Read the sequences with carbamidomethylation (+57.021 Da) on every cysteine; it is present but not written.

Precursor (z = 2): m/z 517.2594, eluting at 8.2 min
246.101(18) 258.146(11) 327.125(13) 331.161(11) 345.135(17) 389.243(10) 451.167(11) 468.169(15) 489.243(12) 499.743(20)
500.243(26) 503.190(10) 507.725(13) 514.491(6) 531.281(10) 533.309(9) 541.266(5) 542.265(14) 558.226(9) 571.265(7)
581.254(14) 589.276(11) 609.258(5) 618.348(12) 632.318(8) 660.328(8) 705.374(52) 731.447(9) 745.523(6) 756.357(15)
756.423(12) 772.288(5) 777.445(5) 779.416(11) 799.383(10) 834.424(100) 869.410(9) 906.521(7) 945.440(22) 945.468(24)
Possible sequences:
1. AQESSAAIEK (confidence 90%)
PTMs: none; Chemical formula: C42H72N12O18; Calculated monoisotopic mass: 1032.5088 Da; Mass error: -4.4 ppm; Explained intensity: 36%; Bond coverage: 4 of 9; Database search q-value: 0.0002; Precursor neutral mass: 1032.504 Da; Residues the ladder does not order: A1-Q2, S5-A7, I8-K10
Assigned peaks: 834.424 (y8); 705.374 (y7); 945.440 (y9-NH3); 618.348 (y6); 258.146 (y2-H2O); 389.243 (y3); 869.410 (b9-H2O)

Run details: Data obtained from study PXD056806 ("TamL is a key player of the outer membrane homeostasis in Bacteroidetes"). Species of origin: Flavobacterium johnsoniae. Sample details: medium: CYE medium. Proteins were proteolysed with trypsin. Instrument used: timsTOF Pro.